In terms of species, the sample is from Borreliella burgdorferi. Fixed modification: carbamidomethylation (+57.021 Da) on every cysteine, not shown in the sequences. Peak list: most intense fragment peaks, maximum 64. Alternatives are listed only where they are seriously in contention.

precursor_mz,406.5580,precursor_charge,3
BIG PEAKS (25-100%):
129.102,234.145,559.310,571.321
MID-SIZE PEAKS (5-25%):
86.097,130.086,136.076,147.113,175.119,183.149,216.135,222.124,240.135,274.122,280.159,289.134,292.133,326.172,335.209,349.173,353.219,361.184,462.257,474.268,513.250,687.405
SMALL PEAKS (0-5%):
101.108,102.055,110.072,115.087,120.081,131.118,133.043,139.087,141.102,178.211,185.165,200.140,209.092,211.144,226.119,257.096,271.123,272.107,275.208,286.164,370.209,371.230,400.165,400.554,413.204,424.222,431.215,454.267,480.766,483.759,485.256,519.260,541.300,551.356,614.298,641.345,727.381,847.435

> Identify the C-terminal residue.
Residue: lysine (K).

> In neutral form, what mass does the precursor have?
1216.652 Da, i.e. (m/z − 1.00728) × 3.

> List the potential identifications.
EKLCKPLDSK 99%

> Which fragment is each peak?
147.113 -> y1+, 234.145 -> y2+, 349.173 -> y3+, 462.257 -> y4+, 559.310 -> y5+, 280.159 -> y5++, 687.405 -> y6+, 847.435 -> y7+, 424.222 -> y7++, 480.766 -> y8++, 371.230 -> b3+, 129.102 -> y1-H2O+, 130.086 -> y1-NH3+, 216.135 -> y2-H2O+, 541.300 -> y5-H2O+, 240.135 -> b2-H2O+, 353.219 -> b3-H2O+, 513.250 -> b4-H2O+, 641.345 -> b5-H2O+, 483.759 -> b8-H2O++, 102.055 -> a1+, 400.554 -> p-H2O+++, 183.149 -> int. PL-CO, 211.144 -> int. PL, 274.122 -> int. LC, 289.134 -> int. CK, 326.172 -> int. PLD, 413.204 -> int. PLDS, 454.267 -> int. KPLD, 86.097 -> imm(L/I), 101.108 -> imm(K), 133.043 -> imm(C(cam))

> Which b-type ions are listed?
b3.

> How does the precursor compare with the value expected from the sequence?
The error is +3.0 ppm, given a calculated m/z of 406.5568.

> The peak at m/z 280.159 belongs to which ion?
m/z 280.159 is y5++: the last 5 residues (PLDSK), charge 2+.